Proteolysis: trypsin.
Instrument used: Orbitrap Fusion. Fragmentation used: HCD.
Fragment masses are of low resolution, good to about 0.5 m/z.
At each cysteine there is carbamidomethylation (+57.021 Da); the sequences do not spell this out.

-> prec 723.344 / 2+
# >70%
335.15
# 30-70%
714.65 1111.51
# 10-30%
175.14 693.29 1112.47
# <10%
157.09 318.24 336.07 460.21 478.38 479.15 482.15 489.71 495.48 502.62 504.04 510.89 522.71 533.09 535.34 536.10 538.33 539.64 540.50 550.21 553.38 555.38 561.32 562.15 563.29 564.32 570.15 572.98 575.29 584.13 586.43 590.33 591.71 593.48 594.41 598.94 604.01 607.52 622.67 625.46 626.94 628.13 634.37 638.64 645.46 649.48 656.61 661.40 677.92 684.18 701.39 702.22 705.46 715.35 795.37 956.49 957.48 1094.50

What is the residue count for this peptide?
Peptide length = 12 residues.

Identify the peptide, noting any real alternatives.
{"RAPTEQELADCR": "99%"}

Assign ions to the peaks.
157.09 y1-H2O | 175.14 y1 | 335.15 y2 | 538.33 b5-NH3 | 555.38 b5 | 561.32 y9 2+ | 634.37 y5 | 714.65 p-H2O 2+ | 795.37 b7-NH3 | 1094.50 b10-NH3 | 1111.51 b10 | 1112.47 b10 13C